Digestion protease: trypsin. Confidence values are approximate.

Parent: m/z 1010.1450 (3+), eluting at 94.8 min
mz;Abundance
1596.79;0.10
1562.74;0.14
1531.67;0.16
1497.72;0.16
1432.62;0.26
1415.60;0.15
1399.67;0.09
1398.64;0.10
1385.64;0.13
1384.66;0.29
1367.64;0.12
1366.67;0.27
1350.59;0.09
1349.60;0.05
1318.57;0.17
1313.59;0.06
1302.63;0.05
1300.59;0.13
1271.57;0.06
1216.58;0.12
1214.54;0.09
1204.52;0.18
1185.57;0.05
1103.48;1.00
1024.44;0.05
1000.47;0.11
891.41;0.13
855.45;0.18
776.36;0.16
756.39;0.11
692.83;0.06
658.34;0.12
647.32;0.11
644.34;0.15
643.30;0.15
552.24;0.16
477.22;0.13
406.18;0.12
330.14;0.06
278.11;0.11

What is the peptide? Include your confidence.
{"AKDAGAELVDDEGLIVNNTPDDEGLAAC[+57.0215]R": 0.99}

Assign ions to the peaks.
330.14,NNT internal
406.18,y3
477.22,y4
552.24,y10²⁺
643.30,b7
647.32,y6
692.83,b14²⁺
756.39,b8
776.36,y7
855.45,b9
891.41,y8
1103.48,y10
1204.52,y11
1214.54,b12
1271.57,b13
1313.59,y25-NH3²⁺
1318.57,y12
1366.67,b14-H2O
1367.64,b14-NH3
1384.66,b14
1415.60,y13-NH3
1432.62,y13
1497.72,b15
1531.67,y14
1596.79,b16

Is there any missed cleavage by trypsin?
1 (after K2).

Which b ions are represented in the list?
b7, b8, b9, b12, b13, b14, b15 and b16.